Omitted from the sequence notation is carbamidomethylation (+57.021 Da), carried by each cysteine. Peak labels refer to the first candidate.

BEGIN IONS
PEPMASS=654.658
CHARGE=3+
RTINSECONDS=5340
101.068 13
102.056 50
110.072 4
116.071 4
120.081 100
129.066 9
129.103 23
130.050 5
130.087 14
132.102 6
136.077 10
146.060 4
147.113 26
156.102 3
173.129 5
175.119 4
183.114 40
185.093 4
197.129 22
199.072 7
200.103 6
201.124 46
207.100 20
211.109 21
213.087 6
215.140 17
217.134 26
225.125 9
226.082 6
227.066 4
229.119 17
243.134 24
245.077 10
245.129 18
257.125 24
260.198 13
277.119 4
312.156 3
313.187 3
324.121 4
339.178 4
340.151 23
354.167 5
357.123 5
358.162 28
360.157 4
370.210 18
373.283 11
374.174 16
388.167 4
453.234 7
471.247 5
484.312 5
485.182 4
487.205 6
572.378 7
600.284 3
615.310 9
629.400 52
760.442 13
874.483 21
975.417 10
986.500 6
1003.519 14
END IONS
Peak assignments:
147.113: y1+ +K
260.198: y2+ +L
373.283: y3+ +L
572.378: y5+ +AQ
629.400: y6+ +G
760.442: y7+ +M
874.483: y8+ +N
1003.519: y9+ +E
229.119: b2+ +EV
358.162: b3+ +E
471.247: b4+ +L
600.284: b5+ +E
129.103: y1-H2O+
130.087: y1-NH3+
484.312: y4-NH3+
986.500: y9-NH3+
211.109: b2-H2O+
340.151: b3-H2O+
453.234: b4-H2O+
102.056: a1+
201.124: a2+
129.066: int(GA)
185.093: int(DP-CO)
200.103: int(AQ)
213.087: int(DP)
215.140: int(EL-CO)
217.134: int(PF-CO)
225.125: int(EL-H2O)
227.066: int(ED-H2O)
243.134: int(EL)
245.077: int(ED)
245.129: int(PF)
257.125: int(GAQ)
277.119: int(FE)
313.187: int(AQL)
360.157: int(DPF)
370.210: int(GAQL)
374.174: int(PFE)
388.167: int(MGAQ)
487.205: int(ELED)
120.081: Imm-F
Likeliest peptide: EVELEDPFENMGAQLLK
Certainty: 0.99
PTMs: none
Elemental formula: C86H136N20O30S
Monoisotopic mass: 1960.9452 Da
Source protein: Chaperonin GroEL (groEL, A0AA87TFM2)
Precursor neutral mass: 1960.952 Da
Order not fixed by the main ion series: E1-V2, D6-F8, A13-Q14

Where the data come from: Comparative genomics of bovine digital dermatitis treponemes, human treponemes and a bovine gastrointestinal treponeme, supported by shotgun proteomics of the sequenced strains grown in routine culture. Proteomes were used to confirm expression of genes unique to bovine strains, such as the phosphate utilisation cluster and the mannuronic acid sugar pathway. Recorded for this sample: organism: Treponema sp. T19; material: cell pellet. Protease used: trypsin. Spectrometer: Q Exactive.